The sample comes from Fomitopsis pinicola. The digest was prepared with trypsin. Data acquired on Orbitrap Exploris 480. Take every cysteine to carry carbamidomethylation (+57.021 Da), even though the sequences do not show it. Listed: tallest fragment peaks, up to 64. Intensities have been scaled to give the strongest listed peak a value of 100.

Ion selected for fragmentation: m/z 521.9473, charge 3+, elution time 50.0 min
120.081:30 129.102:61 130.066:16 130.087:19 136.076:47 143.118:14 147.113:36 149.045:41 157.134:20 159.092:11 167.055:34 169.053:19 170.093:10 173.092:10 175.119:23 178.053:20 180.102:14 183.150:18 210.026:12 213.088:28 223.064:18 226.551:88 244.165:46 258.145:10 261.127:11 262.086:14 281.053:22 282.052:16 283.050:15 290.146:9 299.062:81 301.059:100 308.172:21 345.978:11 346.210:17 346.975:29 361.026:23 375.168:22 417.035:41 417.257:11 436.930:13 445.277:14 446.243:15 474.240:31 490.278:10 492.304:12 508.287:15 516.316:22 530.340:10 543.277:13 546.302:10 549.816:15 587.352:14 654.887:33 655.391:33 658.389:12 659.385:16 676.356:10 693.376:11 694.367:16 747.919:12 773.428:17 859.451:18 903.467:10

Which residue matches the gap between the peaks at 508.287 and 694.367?
The observed gap, 186.080, agrees with the residue mass of tryptophan (W), 186.079.

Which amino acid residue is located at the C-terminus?
Lysine, K.

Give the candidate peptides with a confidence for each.
VAHLSWPDAAAVAQK
Conf.: very strong
Other possibilities: none found

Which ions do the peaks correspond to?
{"y1-H2O+": 129.102, "y1+": 147.113, "y5+": 516.316, "b3+": 308.172, "y1-NH3+": 130.087, "y3+": 346.210, "b6+": 694.367, "b5+": 508.287, "y6+": 587.352, "y4+": 445.277, "a2+": 143.118, "y7+": 658.389, "Imm-W": 159.092, "b6-H2O+": 676.356, "b5-H2O+": 490.278, "y2-NH3+": 258.145}

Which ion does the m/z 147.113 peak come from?
m/z 147.113 is assigned as y1+, that is, the last residue (K), charge 1+.